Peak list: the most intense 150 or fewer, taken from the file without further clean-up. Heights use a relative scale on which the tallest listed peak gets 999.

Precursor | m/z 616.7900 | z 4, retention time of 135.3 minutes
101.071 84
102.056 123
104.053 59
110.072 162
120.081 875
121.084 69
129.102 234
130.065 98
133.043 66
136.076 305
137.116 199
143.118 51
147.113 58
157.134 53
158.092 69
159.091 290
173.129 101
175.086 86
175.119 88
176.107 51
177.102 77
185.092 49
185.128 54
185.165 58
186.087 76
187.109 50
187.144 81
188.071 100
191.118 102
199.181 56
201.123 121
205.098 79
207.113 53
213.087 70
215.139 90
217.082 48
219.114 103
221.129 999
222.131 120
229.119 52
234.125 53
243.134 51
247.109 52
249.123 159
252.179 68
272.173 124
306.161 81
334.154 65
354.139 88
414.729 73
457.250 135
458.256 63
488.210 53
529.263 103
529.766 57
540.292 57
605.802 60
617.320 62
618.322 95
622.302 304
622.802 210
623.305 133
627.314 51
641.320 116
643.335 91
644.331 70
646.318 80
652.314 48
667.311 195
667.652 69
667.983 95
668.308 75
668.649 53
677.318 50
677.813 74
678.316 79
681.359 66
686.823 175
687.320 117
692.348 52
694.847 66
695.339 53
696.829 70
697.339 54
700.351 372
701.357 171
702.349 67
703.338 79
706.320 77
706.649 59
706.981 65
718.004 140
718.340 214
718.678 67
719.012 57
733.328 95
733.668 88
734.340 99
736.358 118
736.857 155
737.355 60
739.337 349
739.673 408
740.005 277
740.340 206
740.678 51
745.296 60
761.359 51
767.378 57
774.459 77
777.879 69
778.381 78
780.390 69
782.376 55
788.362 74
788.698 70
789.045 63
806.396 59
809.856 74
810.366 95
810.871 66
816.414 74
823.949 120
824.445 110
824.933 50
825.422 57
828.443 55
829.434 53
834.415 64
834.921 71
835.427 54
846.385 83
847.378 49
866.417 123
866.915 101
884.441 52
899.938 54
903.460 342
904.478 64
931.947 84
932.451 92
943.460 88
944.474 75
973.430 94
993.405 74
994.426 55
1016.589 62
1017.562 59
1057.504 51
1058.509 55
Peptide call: TFTDHMLM[+15.9949]VEWNDKGWGQPR
Match confidence: secure
Other possibilities: none in contention
Calculated monoisotopic mass: 2463.1100 Da
Error: +8.5 ppm
Bonds covered: 17 of 19
Observed mass: 2463.131 Da
Marked peaks:
- y(1), 175.119
- y(2), 272.173
- y(4), 457.250
- y(5), 643.335
- y(6), 700.351
- y(7), 828.443
- y(7)++, 414.729
- y(8), 943.460
- y(9), 1057.504
- y(9)++, 529.263
- y(10)++, 622.302
- y(11)++, 686.823
- y(12)++, 736.358
- y(14)++, 866.417
- y(15)++, 931.947
- y(16)+++, 667.311
- y(18)+++, 739.337
- y(19)+++, 788.362
- b(2), 249.123
- b(7), 846.385
- b(8), 993.405
- y(1)-NH3, 158.092
- y(11)-H2O++, 677.813
- y(11)-NH3++, 678.316
- y(14)-CH4SO++, 834.415
- y(15)-CH4SO++, 899.938
- b(8)-H2O++, 488.210
- a(2), 221.129
- int(GQ), 186.087
- int(VE-CO), 201.123
- int(TD), 217.082
- int(VE), 229.119
- int(M[+15.9949]V), 247.109
- int(TDH), 354.139
- imm(Q), 101.071
- imm(E), 102.056
- imm(M), 104.053
- imm(H), 110.072
- imm(F), 120.081
- imm(W), 159.091
- imm(F) iso1, 121.084
- a(2) iso1, 222.131
- y(4) iso1, 458.256
- y(9)++ iso1, 529.766
- y(10)++ iso1, 622.802
- y(10)++ iso2, 623.305
- y(11)++ iso1, 687.320
- y(6) iso1, 701.357
- y(12)++ iso1, 736.857
- y(12)++ iso2, 737.355
- y(18)+++ iso1, 739.673
- y(18)+++ iso2, 740.005
- y(18)+++ iso3, 740.340
- y(19)+++ iso1, 788.698
- y(14)-CH4SO++ iso1, 834.921
- y(14)-CH4SO++ iso2, 835.427
- y(14)++ iso1, 866.915
- y(15)++ iso1, 932.451
- y(9) iso1, 1058.509

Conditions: The sample was sourced from Homo sapiens. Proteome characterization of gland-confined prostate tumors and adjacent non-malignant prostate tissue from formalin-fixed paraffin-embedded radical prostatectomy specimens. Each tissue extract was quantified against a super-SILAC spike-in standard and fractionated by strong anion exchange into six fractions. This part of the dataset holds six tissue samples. Conditions of this sample: material: FFPE prostate tissue; extract: whole cell protein extract; method: super-SILAC spike-in, SAX fractionation, Q Exactive. Proteolytic enzyme: trypsin. Precursors were fragmented using HCD.